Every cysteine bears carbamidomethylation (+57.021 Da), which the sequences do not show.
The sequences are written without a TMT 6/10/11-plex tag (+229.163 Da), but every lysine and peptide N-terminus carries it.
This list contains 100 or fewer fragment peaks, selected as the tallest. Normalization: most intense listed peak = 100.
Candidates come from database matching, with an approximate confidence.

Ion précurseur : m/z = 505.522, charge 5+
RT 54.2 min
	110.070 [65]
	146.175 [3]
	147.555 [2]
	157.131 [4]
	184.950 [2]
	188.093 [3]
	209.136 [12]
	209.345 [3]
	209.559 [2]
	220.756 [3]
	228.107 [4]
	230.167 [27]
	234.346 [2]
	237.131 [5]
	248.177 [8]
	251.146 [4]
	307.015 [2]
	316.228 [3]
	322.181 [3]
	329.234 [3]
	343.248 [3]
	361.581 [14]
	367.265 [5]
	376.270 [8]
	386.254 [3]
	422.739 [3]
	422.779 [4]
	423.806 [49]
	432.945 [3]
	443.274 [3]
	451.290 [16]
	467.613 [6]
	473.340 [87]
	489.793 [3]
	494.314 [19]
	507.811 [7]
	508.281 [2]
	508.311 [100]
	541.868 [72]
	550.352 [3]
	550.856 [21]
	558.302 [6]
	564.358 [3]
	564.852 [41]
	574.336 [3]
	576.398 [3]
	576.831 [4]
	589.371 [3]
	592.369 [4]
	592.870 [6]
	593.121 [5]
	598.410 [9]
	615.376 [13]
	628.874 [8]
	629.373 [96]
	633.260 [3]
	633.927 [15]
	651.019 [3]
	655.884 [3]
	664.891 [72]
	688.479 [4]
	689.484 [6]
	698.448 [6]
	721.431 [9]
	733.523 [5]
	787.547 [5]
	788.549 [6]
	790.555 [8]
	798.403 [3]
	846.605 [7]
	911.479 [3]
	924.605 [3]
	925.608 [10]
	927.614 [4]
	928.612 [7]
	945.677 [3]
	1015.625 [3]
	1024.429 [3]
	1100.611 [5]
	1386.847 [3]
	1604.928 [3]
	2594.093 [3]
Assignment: LKGSGNLEAIHVIKK (confident, 99%)
Mods: only the fixed ones
Chemical formula: C104[13C]16H207N25[15N]4O28
Monoisotopic mass: 2522.6084 Da
Bonds covered: 12 of 14
From protein: T-complex protein 1 subunit beta (Cct2, P80314)
Species: Mus musculus
Precursor neutral mass: 2522.574 Da
Residues the ladder does not order: K2-S4
Peak labels:
110.070,Imm-H
209.136,int(HV-CO)
230.167,tag ion
237.131,int(HV)
251.146,int(IH)
322.181,int(AIH)
343.248,b1
361.581,y5+++
367.265,y2++
376.270,y1
422.779,b4++
423.806,y3++
451.290,b5++
473.340,y4++
508.311,b6++
541.868,y5++
564.852,b7++
598.410,y6++
629.373,b8++
633.927,y7++
655.884,b9-H2O++
664.891,b9++
698.448,y8++
721.431,b10++
733.523,y2
846.605,y3
945.677,y4

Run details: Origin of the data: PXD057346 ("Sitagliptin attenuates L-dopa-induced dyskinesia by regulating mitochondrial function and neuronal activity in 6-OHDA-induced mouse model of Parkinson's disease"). Taxonomy: Mus musculus. Sample details: run type: fraction series; material: striatum; mixed conditions: vehicle + L-dopa and sitagliptin + L-dopa; fraction: fraction 09. The peptides result from digestion with trypsin. Acquisition: HCD on Orbitrap Exploris 240.